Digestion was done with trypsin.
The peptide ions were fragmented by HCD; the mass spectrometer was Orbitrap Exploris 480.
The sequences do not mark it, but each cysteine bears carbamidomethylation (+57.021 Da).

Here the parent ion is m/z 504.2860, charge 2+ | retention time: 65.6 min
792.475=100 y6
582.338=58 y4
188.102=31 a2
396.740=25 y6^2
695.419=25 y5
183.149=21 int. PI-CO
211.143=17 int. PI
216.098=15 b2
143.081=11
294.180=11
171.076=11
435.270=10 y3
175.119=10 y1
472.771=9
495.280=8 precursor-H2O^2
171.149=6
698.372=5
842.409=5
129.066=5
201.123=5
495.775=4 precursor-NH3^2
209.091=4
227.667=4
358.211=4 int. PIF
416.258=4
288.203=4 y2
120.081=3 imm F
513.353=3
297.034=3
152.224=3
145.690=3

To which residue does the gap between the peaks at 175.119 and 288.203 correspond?
The residue matching the gap of 113.084 is leucine or isoleucine (L/I), residue mass 113.084.

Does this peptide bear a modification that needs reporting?
No reportable modification.

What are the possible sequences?
NTPIFFIR 99%

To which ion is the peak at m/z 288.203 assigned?
The ion y2 gives the peak at m/z 288.203; it corresponds to the last 2 residues (IR), charge 1+.

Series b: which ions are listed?
b2.